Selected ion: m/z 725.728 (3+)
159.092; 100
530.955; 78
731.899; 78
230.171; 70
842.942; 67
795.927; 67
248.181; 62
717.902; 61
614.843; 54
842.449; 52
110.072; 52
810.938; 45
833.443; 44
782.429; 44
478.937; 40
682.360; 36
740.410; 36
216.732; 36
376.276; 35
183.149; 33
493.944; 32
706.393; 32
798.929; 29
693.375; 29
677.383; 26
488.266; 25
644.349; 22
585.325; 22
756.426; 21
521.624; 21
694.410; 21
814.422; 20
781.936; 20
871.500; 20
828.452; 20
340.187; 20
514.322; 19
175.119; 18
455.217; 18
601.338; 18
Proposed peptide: (+229.16)-K(+229.16)YPYW(+31.99)PHQPIENL - very low, 30% or none of these - moderate, 70%
Precursor neutral mass: 2174.162 Da
Peak assignments:
imm(H): 110.072
imm(W): 159.092
whole tag: 230.171
int. PIE: 340.187
y5: 585.325
b5 2+: 614.843
b7 2+: 731.899
b8 2+: 795.927

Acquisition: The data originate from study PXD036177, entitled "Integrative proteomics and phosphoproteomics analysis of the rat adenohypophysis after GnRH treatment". This sample is of Rattus norvegicus origin. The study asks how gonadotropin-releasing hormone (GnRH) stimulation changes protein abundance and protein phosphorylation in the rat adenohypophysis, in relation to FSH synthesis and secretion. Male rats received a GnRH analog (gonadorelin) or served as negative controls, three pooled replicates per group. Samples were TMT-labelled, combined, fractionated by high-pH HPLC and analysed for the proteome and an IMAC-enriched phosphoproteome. Experimental condition: material: adenohypophysis; multiplexed conditions: negative control and GnRH (gonadorelin) treated. Digestion: trypsin. Peptides were fragmented with HCD and the spectra were recorded on Q Exactive HF.